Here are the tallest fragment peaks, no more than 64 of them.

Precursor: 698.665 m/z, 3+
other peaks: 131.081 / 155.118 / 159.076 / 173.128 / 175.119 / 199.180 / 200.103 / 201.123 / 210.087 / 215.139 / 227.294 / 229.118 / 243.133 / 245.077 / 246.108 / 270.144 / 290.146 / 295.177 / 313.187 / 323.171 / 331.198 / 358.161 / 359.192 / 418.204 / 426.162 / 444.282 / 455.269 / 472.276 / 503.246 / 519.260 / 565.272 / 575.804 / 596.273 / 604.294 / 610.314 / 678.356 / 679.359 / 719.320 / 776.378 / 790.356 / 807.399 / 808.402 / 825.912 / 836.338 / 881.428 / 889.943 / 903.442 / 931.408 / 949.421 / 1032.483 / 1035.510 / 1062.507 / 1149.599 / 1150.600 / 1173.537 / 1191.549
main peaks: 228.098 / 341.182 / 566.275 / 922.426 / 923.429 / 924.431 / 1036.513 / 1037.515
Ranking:
1. EDAQVAAEILEIADTPSGDK + a sodium ion in place of a proton (+21.982 Da) (site open) [low, 40%]
Measured neutral mass: 2092.973 Da
Fragment matches:
- y8, 790.36
- y15++, 776.38
- y16++, 825.91
- y7, 719.32
- y9, 903.44
- y5, 503.25
- y10, 1032.48
- y6, 604.29
- b8, 836.34
- b11, 1191.55
- b2, 245.08
- b9, 949.42
- b11-H2O, 1173.54
- b10, 1062.51
- b4-H2O, 426.16
- b9-H2O, 931.41
- y17++, 889.94
- y17-NH3++, 881.43
- b6-H2O, 596.27

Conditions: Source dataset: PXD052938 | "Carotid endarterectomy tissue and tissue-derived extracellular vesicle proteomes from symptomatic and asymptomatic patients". Derived from Homo sapiens. Proteins were cut into peptides with trypsin. Which instrument and fragmentation? Orbitrap Exploris 480 and HCD.